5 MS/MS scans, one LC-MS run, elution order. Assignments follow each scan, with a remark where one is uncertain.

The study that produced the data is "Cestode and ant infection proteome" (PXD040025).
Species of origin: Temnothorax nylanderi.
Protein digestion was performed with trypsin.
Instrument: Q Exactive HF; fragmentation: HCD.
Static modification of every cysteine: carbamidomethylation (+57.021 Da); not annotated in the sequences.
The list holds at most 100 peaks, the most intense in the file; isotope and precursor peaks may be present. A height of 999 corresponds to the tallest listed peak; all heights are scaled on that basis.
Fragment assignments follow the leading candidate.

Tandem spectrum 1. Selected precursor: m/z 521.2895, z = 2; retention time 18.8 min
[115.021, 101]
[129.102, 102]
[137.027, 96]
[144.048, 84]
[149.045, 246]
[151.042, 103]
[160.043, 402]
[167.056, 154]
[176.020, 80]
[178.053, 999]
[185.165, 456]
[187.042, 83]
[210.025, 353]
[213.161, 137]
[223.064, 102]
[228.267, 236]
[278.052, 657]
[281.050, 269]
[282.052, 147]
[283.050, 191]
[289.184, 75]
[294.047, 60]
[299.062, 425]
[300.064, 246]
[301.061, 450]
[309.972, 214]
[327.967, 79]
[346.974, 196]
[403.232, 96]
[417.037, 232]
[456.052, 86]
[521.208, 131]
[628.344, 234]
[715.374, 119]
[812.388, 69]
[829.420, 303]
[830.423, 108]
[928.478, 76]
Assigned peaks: y4 at 403.232, y6 +PQ at 628.344, y7 +S at 715.374, y8 +N at 829.420, b2 +IV at 213.161, y1-18 at 129.102, y8-17 at 812.388, a2 at 185.165, y8 isotope at 830.423
Likeliest peptide: IVNSPQGQAK - 95%
Precursor mass error: +2.9 ppm
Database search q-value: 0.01

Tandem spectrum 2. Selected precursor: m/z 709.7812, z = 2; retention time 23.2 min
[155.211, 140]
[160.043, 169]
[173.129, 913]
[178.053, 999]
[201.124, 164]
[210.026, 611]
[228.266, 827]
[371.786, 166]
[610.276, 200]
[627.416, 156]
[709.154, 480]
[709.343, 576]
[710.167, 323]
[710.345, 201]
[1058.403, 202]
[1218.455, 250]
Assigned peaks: y5 at 610.276, y8 +CCQ at 1058.403, y9 +C at 1218.455, b2 +TV at 201.124, a2 at 173.129
Likeliest peptide: TVCCCQDAYNK - 80%

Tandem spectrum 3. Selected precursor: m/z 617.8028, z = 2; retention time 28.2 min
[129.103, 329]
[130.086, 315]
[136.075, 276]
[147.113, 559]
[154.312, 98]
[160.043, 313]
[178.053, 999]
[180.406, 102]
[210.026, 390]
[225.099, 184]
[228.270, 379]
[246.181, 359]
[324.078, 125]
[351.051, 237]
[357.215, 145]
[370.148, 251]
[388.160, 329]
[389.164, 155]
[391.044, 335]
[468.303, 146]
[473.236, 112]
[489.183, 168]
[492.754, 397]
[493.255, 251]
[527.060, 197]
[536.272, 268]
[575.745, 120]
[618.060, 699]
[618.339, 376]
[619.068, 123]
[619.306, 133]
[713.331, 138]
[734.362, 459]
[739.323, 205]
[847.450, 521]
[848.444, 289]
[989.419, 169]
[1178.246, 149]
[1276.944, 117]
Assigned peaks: y1 +K at 147.113, y2 +V at 246.181, y6 at 734.362, y7 +L at 847.450, y8^2 +H at 492.754, y9^2 +S at 536.272, b3 +YSH at 388.160, b8 at 989.419, y1-18 at 129.103, y1-17 at 130.086, y3-18 at 357.215, b3-18 at 370.148, b6-18 at 713.331, internal-SH at 225.099, internal-TEEE at 489.183, imm Y at 136.075, b3 isotope at 389.164, y8^2 isotope at 493.255
Likeliest peptide: YSHLTEEEVK - 95%
Precursor mass error: +2.7 ppm
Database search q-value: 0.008

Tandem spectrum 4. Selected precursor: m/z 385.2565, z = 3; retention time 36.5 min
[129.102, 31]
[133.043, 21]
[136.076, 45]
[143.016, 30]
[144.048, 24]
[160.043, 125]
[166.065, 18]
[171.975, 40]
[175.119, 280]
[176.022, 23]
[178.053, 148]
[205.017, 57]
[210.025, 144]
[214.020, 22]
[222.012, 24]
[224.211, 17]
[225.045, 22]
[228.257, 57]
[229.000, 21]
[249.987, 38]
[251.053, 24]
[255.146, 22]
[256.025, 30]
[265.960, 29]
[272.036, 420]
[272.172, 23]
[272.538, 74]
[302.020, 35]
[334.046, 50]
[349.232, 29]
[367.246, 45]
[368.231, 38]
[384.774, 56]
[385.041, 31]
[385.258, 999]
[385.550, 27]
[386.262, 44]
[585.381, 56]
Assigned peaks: none made
Likeliest peptide: no confident match

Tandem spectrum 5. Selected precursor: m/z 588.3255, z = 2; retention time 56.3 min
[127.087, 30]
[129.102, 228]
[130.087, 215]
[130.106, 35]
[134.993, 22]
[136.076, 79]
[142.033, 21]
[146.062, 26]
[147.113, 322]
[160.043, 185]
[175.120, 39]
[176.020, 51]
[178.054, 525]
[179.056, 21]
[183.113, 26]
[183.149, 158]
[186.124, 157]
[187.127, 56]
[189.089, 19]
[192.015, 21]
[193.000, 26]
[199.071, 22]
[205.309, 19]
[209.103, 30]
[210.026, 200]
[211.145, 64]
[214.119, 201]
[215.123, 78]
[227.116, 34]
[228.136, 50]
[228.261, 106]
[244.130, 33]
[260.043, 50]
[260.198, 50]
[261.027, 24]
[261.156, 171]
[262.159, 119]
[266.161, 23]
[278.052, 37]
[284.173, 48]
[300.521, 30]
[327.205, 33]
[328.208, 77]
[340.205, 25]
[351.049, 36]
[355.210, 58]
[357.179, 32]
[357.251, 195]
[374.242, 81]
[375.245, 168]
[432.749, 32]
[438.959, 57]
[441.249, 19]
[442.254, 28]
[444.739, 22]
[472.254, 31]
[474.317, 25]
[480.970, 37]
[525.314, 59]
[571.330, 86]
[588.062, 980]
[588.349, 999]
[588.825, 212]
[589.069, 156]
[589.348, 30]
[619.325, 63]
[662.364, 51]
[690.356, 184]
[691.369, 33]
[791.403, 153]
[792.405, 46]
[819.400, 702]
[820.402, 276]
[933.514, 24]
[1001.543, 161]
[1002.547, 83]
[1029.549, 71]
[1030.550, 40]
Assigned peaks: y1 +K at 147.113, y2 +I at 260.198, y3 +P at 357.251, b4 at 472.254, b5 +F at 619.325, b6 +A at 690.356, b7 +E at 819.400, b9 +PI at 1029.549, y1-18 at 129.102, y1-17 at 130.087, b2-17 at 227.116, a6 at 662.364, a7 at 791.403, a9 at 1001.543, y1-18 isotope at 130.106, a7 isotope at 792.405, b7 isotope at 820.402, a9 isotope at 1002.547, b9 isotope at 1030.550
Likeliest peptide: SRDLFAEPIK - 90%
Precursor mass error: +1.6 ppm
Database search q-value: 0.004